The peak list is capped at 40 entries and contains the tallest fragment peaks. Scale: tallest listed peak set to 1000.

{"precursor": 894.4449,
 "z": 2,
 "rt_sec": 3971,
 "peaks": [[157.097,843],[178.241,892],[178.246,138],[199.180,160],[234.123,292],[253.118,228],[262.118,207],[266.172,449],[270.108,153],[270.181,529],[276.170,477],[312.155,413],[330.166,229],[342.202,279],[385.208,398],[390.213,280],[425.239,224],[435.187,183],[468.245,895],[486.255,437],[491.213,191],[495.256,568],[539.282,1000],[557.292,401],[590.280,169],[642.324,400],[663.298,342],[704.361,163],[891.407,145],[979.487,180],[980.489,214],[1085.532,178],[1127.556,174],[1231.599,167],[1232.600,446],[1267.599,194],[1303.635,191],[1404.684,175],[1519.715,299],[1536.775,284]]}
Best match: (carb)-LLDTAFDLDVFKNFS (prob. 90%)
Chemical formula: C83H122N18O26
Calculated monoisotopic mass: 1786.8778 Da
Intensity explained: 61%
Bond coverage: 9 of 14
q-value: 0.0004
Source protein: 2-oxoglutarate dehydrogenase complex component E1 (OGDH, Q02218)
Species: Homo sapiens
Fragment ions:
157.097 → b1
234.123 → NF-28 internal
253.118 → y2
262.118 → NF internal
270.181 → b2
276.170 → FK internal
312.155 → LDT-18 internal
330.166 → LDT internal
385.208 → b3
390.213 → FKN internal
435.187 → DTAF internal
468.245 → b4-18
486.255 → b4
491.213 → FDLD internal
495.256 → y4
539.282 → b5-18
557.292 → b5
642.324 → y5
704.361 → b6
1231.599 → y10

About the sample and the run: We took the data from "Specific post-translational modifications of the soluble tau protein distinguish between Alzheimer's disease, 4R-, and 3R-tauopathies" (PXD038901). The sample material stems from Homo sapiens. Conditions of this sample: material: post mortem brain cortex. Protein digestion was performed with trypsin. Note that the data were acquired on Orbitrap Fusion Lumos with HCD fragmentation.